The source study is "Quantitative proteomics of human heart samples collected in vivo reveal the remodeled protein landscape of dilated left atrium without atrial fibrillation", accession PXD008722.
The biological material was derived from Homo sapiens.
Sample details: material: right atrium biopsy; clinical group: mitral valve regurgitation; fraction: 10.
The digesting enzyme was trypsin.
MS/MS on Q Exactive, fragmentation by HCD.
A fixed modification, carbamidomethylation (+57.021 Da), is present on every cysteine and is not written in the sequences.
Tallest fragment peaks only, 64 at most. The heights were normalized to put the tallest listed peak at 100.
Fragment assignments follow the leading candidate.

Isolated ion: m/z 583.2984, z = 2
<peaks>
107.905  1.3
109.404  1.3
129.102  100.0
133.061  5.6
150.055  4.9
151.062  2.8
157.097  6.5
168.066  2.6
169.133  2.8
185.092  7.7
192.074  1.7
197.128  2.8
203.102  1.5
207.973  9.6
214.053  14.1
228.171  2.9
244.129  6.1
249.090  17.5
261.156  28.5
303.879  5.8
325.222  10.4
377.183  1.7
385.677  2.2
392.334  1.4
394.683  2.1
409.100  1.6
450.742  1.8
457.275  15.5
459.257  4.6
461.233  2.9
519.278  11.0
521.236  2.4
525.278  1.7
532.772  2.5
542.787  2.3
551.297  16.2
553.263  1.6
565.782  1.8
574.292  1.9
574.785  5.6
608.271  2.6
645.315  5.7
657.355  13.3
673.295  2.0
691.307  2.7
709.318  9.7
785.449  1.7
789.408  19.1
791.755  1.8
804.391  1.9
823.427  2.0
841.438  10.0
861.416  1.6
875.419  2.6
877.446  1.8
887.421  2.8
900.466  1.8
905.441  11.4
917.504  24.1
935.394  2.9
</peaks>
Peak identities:
m/z 133.061: y1
m/z 261.156: y2
m/z 457.275: y4
m/z 789.408: y8
m/z 917.504: y9
m/z 459.257: y9++
m/z 532.772: y10++
m/z 249.090: b2
m/z 377.183: b3
m/z 521.236: b5
m/z 608.271: b6
m/z 709.318: b7
m/z 905.441: b9
m/z 244.129: y2-NH3
m/z 450.742: y9-NH3++
m/z 185.092: b2-CH4SO
m/z 645.315: b7-CH4SO
m/z 691.307: b7-H2O
m/z 394.683: b8-H2O++
m/z 841.438: b9-CH4SO
m/z 887.421: b9-H2O
m/z 877.446: a9
m/z 551.297: precursor-CH4SO++
m/z 574.292: precursor-H2O++
m/z 574.785: precursor-NH3++
m/z 325.222: int PVK
Sequences that fit:
1. TM(+15.99)KGSSTPVKN | 0.99
Formula: C47H84N14O18S | Intensity explained: 50% | Backbone bonds with an ion: 8 of 10 | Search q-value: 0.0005 | Protein: Dynactin subunit 6 (DCTN6, O00399) | Protein positions: 180-190 | Taxon: Homo sapiens | Residues whose order the peaks leave open: G4-S5, P8-V9